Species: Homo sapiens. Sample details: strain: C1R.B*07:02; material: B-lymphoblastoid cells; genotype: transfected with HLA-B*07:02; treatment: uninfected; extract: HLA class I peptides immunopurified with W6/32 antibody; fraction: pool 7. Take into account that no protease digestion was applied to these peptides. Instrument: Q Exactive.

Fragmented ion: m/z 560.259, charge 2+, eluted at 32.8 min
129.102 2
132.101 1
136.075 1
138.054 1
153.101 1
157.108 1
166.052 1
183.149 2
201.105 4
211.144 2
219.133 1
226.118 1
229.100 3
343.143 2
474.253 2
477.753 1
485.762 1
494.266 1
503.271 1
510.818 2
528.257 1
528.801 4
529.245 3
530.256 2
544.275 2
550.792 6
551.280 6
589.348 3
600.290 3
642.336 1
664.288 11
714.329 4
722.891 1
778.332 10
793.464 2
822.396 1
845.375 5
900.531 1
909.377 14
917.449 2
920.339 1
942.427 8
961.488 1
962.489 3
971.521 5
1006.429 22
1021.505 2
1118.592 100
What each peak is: 1006.43 y(8); 909.38 y(7); 664.29 y(5); 778.33 y(6); 942.43 y(8)-CH4SO; 845.38 y(7)-CH4SO; 714.33 y(6)-CH4SO; 600.29 y(5)-CH4SO; 343.14 int. PMN; 183.15 a(2); 211.14 b(2); 528.26 precursor-CH4SO^2
Possible peptides:
1. LPMNPRNM(ox)M (confidence 55%)
2. LPMNPRNMM(ox) (confidence 40%)
Too few site-determining ions to place the modification firmly.
From protein: CCR4-NOT transcription complex subunit 2 (CNOT2, Q9NZN8)